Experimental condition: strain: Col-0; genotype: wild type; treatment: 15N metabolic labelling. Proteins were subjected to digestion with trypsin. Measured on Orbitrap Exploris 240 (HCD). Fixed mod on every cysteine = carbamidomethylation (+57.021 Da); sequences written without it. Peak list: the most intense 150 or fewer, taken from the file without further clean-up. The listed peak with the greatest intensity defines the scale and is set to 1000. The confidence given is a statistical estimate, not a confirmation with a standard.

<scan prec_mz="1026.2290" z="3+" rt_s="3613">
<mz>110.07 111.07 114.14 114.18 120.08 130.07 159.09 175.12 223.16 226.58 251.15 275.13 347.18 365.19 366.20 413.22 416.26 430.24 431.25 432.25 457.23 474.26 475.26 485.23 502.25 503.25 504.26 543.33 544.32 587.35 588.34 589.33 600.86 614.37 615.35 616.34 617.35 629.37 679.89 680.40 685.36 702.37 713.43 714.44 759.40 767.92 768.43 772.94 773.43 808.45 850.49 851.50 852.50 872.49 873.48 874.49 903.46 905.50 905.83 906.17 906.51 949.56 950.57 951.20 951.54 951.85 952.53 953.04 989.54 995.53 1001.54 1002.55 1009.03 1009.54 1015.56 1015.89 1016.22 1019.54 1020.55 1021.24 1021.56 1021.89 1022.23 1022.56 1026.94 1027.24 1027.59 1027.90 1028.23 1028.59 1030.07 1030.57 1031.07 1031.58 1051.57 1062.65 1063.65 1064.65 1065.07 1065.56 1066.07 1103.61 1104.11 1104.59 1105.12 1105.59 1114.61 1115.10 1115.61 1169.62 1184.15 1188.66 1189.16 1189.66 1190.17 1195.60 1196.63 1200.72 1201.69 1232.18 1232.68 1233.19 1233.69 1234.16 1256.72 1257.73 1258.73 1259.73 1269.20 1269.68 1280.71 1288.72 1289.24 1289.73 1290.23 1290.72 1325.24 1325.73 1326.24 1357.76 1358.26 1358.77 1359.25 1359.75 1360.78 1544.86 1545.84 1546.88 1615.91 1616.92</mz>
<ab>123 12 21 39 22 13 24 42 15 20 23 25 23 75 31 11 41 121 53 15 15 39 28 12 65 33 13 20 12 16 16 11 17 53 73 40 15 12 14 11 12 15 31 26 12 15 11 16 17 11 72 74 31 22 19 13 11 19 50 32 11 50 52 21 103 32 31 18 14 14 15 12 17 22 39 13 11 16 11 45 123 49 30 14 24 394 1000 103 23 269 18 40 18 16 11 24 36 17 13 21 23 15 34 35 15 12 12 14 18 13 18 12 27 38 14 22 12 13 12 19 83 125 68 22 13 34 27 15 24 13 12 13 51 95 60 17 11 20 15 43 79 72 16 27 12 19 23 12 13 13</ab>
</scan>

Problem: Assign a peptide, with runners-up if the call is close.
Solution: LNHHLSGLFGVSSLAWTGHLVHVAIPASR
P(correct): 99%

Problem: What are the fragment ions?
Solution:
175.12: y1
430.24: y4
543.33: y5
614.37: y6
713.43: y7
850.49: y8
949.56: y9
1062.65: y10
1256.72: y12
1357.76: y13
951.54: y18++
365.19: b3
502.25: b4
702.37: b6
759.40: b7
872.49: b8
1019.54: b9
1232.18: b23++
413.22: y4-NH3
347.18: b3-H2O
485.23: b4-NH3
1001.54: b9-H2O
474.26: a4
110.07: imm. H
120.08: imm. F
159.09: imm. W
111.07: imm. H isotope
366.20: b3 isotope
431.25: y4 isotope
432.25: y4 2nd isotope
503.25: b4 isotope
504.26: b4 2nd isotope
714.44: y7 isotope
851.50: y8 isotope
852.50: y8 2nd isotope
873.48: b8 isotope
874.49: b8 2nd isotope
950.57: y9 isotope
1002.55: b9-H2O isotope

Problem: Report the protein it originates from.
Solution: Photosystem I P700 chlorophyll a apoprotein A2 (psaB, P56767), residues 175 to 203; number of other genes with the same peptide: 1.

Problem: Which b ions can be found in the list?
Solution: b3, b4, b6, b7, b8, b9 and b23.

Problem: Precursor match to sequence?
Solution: The expected m/z is 1026.2246, making the error +4.3 ppm.

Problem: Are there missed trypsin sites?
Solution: None present.